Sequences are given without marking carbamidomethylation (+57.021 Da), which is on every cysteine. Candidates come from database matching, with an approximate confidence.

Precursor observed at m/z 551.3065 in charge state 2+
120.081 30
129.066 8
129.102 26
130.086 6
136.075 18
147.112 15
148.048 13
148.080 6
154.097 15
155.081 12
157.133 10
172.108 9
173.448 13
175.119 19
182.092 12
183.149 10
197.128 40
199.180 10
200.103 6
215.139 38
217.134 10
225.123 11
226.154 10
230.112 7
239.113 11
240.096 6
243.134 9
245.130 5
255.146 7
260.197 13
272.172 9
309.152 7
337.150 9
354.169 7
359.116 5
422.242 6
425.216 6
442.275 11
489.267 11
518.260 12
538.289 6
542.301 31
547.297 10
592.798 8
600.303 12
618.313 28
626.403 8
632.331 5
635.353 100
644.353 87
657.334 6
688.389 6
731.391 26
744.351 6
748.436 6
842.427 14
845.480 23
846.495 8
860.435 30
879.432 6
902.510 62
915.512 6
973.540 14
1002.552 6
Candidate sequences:
1. QAGPLPLSYR (confidence 0.99)
Theoretical neutral mass: 1100.5978 Da
Mass error: +0.5 ppm
Cleavages seen: 8 of 9
Protein's organism: Homo sapiens
Measured neutral mass: 1100.598 Da
Specificity: one end was not made by the enzyme
Ions assigned: 136.075: immonium Y, 172.108: a(2)+, 175.119: y(1)+, 182.092: b(2)-H2O+, 200.103: b(2)+, 239.113: b(3)-H2O+, 240.096: b(3)-NH3+, 337.150: b(4)-NH3+, 425.216: y(3)+, 538.289: y(4)+, 542.301: p-H2O++, 547.297: b(6)-NH3+, 635.353: y(5)+, 748.436: y(6)+, 845.480: y(7)+, 902.510: y(8)+, 973.540: y(9)+

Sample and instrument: The specimen is from Homo sapiens. Recorded for this sample: strain: HEK293T; material: cells; genotype: 3x-FLAG-viperin overexpression; treatment: anti-FLAG pull-down; extract: anti-FLAG immunoprecipitation. Proteolytic enzyme: trypsin. How were the spectra acquired? On Orbitrap Fusion, using HCD.